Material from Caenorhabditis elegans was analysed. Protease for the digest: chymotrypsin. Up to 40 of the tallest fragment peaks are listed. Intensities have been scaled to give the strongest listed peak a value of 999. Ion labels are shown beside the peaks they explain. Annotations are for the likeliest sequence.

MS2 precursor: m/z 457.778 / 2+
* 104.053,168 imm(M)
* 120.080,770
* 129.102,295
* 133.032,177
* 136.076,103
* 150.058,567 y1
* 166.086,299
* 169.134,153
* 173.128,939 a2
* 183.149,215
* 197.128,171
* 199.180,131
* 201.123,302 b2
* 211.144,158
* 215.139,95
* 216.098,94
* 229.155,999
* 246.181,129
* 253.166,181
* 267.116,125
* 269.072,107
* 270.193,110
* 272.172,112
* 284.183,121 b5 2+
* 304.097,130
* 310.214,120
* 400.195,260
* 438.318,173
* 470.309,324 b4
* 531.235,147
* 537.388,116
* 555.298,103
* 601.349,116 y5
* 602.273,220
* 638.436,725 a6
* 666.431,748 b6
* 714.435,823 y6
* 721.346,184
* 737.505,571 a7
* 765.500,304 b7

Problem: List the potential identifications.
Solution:
1. SLLRPVVM	0.99

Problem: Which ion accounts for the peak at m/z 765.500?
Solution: It is b7 at m/z 765.500: the first 7 residues (SLLRPVV), charge 1+.